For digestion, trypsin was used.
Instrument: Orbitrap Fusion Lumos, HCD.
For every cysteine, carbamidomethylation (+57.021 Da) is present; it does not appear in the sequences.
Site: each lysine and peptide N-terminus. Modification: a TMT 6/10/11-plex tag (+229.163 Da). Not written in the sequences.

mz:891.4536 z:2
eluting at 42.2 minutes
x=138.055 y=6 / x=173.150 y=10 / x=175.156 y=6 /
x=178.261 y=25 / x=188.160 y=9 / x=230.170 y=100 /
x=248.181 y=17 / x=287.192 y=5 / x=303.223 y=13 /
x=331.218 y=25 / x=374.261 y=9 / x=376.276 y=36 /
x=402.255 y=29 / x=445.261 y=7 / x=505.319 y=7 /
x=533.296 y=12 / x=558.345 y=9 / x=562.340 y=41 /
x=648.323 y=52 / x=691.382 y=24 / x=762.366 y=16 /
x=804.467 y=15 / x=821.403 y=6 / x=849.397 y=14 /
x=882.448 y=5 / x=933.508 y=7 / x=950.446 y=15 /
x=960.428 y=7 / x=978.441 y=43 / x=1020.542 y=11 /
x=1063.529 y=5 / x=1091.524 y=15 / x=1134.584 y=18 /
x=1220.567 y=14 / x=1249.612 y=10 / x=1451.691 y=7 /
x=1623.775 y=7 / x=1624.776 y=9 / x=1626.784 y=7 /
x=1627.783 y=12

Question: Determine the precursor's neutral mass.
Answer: (m/z − 1.00728) × 2 = 1780.893 Da.

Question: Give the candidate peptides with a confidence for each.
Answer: TAMDNSEIEGEK (secure, 99%)

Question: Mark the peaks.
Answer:
ion	m/z
y1	376.276
y2	505.319
y3	562.340
y4	691.382
y5	804.467
y6	933.508
y7	1020.542
y8	1134.584
y9	1249.612
y11	1451.691
b1	331.218
b2	402.255
b3	533.296
b4	648.323
b5	762.366
b6	849.397
b7	978.441
b8	1091.524
b9	1220.567
b7-H2O	960.428
a1	303.223
a2	374.261
a6	821.403
a7	950.446
a8	1063.529
p-H2O(2+)	882.448
intact tag	230.170

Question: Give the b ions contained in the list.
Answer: b1, b2, b3, b4, b5, b6, b7, b8 and b9.

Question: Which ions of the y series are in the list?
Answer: y1, y2, y3, y4, y5, y6, y7, y8, y9 and y11.

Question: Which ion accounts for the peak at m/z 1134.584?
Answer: m/z 1134.584 is identified as y8, representing the last 8 residues (NSEIEGEK), charge 1+.